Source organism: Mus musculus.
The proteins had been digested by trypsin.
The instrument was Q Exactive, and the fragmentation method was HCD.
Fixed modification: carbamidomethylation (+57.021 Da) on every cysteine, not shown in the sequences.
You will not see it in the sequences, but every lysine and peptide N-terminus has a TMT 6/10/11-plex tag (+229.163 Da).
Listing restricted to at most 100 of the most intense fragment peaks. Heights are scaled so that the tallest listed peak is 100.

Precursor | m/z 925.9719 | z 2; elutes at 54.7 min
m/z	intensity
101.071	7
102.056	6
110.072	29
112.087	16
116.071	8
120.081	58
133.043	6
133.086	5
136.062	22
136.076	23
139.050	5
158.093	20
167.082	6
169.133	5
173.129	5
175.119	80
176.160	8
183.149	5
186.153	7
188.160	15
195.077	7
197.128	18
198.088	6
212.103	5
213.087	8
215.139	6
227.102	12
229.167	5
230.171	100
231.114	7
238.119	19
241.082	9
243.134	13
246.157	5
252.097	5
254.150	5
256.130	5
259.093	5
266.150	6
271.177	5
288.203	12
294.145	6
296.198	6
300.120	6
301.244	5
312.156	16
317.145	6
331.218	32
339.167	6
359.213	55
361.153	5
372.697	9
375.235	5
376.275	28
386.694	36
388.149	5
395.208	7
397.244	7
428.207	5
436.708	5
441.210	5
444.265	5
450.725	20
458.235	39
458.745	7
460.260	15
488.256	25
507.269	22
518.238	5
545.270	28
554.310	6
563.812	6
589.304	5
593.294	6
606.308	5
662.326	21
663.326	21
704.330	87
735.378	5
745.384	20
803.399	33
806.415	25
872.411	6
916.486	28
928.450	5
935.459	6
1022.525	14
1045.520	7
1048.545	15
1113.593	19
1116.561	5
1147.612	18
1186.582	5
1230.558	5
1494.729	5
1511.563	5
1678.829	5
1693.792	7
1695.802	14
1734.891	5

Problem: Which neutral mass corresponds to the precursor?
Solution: It comes to 1849.929 Da, via (m/z − 1.00728) × 2.

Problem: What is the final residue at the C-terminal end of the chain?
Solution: It is arginine (R).

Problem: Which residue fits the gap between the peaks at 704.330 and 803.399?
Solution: The peaks are 99.069 apart, matching valine (V) with residue mass 99.068.

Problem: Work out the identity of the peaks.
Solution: [(175.12, "y1"), (288.20, "y2"), (375.24, "y3"), (735.38, "y6"), (806.42, "y7"), (935.46, "y8"), (1048.55, "y9"), (1147.61, "y10"), (359.21, "b1"), (488.26, "b2"), (589.30, "b3"), (704.33, "b4"), (803.40, "b5"), (916.49, "b6"), (1045.52, "b7"), (1116.56, "b8"), (158.09, "y1-NH3"), (271.18, "y2-NH3"), (518.24, "y4-NH3"), (331.22, "a1"), (460.26, "a2"), (361.15, "int. SLC"), (102.06, "immonium E"), (112.09, "immonium R-NH3"), (133.04, "immonium C(cam)"), (230.17, "tag ion")]

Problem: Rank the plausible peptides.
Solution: EETDVLEASLCSLR (secure)

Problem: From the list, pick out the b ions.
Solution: b1, b2, b3, b4, b5, b6, b7 and b8.